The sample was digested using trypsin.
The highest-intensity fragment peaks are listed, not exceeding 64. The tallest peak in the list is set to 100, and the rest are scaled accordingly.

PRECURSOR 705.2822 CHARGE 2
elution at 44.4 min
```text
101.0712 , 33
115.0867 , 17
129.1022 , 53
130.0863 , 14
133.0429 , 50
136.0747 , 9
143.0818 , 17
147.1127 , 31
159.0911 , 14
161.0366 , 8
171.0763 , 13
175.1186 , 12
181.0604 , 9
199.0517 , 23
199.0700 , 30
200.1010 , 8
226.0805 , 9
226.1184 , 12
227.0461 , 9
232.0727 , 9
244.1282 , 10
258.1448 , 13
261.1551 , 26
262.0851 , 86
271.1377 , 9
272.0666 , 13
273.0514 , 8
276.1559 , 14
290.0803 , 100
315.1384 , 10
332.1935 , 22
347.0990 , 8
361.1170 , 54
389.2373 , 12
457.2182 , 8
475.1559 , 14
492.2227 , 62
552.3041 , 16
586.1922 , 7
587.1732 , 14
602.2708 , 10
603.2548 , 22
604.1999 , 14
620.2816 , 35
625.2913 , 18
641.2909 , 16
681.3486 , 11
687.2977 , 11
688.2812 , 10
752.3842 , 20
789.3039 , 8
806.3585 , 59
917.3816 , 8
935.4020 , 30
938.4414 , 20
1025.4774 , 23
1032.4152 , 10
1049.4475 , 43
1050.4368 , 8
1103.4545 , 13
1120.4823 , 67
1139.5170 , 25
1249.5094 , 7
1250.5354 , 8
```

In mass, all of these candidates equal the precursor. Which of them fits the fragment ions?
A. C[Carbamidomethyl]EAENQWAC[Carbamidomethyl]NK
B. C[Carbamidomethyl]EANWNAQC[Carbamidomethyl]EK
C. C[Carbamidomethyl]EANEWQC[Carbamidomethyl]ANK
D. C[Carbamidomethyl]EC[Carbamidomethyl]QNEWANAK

C - C[Carbamidomethyl]EANEWQC[Carbamidomethyl]ANK.

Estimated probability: 0.99
Marked peaks: [(101.0712, "imm(Q)"), (129.1022, "y1-H2O"), (130.0863, "y1-NH3"), (133.0429, "a1"), (147.1127, "y1"), (159.0911, "imm(W)"), (232.0727, "int C[Carbamidomethyl]A"), (244.1282, "y2-NH3"), (261.1551, "y2"), (262.0851, "a2"), (272.0666, "b2-H2O"), (290.0803, "b2"), (332.1935, "y3"), (361.1170, "b3"), (475.1559, "b4"), (492.2227, "y4"), (586.1922, "b5-H2O"), (587.1732, "b5-NH3"), (603.2548, "y5-NH3"), (604.1999, "b5"), (620.2816, "y5"), (806.3585, "y6"), (935.4020, "y7"), (1032.4152, "y8-NH3"), (1049.4475, "y8"), (1103.4545, "y9-NH3"), (1120.4823, "y9")]